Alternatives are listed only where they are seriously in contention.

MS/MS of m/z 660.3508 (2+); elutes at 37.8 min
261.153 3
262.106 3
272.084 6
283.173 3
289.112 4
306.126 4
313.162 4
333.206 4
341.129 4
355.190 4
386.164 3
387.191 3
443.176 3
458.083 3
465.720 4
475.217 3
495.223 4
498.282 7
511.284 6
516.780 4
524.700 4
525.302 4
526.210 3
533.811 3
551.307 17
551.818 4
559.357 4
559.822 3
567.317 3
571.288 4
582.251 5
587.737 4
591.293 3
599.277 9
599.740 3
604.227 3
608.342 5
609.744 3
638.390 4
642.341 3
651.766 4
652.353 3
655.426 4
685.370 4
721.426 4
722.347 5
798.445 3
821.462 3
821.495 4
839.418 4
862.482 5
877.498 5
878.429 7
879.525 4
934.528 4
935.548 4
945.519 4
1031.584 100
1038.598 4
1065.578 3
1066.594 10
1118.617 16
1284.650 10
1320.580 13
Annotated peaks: {"608.342": "y5", "721.426": "y6 +I", "877.498": "y8 +GV", "934.528": "y9 +G", "1031.584": "y10 +P", "1118.617": "y11 +S", "559.822": "y11++", "289.112": "b3 +SNS", "386.164": "b4 +P", "599.277": "b7 +GGV", "551.307": "y11-NH3++", "272.084": "b3-NH3", "582.251": "b7-NH3"}
Peptide candidates:
  SNSPGGVINFISK | 99%
Elemental formula: C58H94N16O19 | Calculated monoisotopic mass: 1318.6881 Da | Mass error: -0.8 ppm | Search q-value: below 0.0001 | Organism: Caulobacter vibrioides | Precursor neutral mass: 1318.687 Da | Order not shown by the fragments: S1-N2, G6-V7, N9-K13

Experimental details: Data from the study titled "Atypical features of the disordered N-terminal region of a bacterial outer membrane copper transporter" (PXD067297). Biological source: Caulobacter vibrioides NA1000. Sample conditions: strain: NA1000; medium: PYE. Proteolytic enzyme: trypsin. The peptides were measured on timsTOF Pro.